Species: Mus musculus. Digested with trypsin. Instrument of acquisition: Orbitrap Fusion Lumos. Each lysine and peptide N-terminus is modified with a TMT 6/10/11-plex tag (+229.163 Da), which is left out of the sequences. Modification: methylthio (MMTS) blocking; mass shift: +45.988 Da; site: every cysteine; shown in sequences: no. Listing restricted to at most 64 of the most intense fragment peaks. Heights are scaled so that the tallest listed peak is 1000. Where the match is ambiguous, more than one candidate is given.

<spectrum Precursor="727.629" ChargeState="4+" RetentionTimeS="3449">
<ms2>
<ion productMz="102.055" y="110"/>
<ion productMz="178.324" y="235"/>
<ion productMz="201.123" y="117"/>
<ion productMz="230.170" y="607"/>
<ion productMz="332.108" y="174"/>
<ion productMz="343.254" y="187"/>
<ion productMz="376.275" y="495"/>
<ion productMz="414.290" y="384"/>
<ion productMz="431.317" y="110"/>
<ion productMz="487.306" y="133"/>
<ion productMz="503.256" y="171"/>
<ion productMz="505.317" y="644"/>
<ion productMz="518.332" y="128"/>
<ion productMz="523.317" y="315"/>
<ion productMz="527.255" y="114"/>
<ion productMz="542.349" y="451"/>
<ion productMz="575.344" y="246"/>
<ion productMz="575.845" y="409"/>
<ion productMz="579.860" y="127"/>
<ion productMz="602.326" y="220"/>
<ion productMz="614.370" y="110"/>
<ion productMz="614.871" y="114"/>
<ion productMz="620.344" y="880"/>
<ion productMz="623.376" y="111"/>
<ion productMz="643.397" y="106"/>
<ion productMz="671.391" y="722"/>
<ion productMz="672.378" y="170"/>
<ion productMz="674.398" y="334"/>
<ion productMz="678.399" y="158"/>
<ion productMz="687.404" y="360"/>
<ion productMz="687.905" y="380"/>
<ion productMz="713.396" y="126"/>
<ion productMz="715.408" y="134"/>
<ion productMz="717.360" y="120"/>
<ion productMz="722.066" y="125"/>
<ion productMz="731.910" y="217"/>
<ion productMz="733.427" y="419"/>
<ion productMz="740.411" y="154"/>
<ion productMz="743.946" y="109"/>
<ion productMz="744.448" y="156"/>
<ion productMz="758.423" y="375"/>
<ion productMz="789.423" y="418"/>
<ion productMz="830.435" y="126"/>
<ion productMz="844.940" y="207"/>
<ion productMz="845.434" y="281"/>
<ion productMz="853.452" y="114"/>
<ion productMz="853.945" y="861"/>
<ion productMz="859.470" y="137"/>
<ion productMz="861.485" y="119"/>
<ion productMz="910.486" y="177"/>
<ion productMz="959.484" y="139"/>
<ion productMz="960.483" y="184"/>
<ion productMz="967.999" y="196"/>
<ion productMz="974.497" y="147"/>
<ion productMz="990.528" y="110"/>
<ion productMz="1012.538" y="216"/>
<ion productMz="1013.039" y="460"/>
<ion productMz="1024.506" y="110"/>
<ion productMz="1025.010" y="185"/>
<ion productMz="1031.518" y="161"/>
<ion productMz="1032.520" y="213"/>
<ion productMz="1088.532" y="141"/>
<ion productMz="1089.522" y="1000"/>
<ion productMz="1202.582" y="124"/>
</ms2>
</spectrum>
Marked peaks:
376.275	y1
505.317	y2
620.344	y3
733.427	y4
861.485	y5
1025.010	y13^2
717.360	y14^3
343.254	b1
414.290	b2
542.349	b3
671.391	b4
758.423	b5
859.470	b6
487.306	y2-H2O
740.411	b5-H2O
1202.582	b9-H2O
643.397	a4
102.055	Imm-E
230.170	cleaved tag
Assignment: LAQESTM(ox)DVEN(-nh3)DKQQLDEK - speculative / LAQESTM(ox)DVENDKQ(-nh3)QLDEK - speculative / LAQESTM(ox)DVENDKQQ(-nh3)LDEK - speculative
The peaks do not settle the modification site.
Observed mass: 2906.487 Da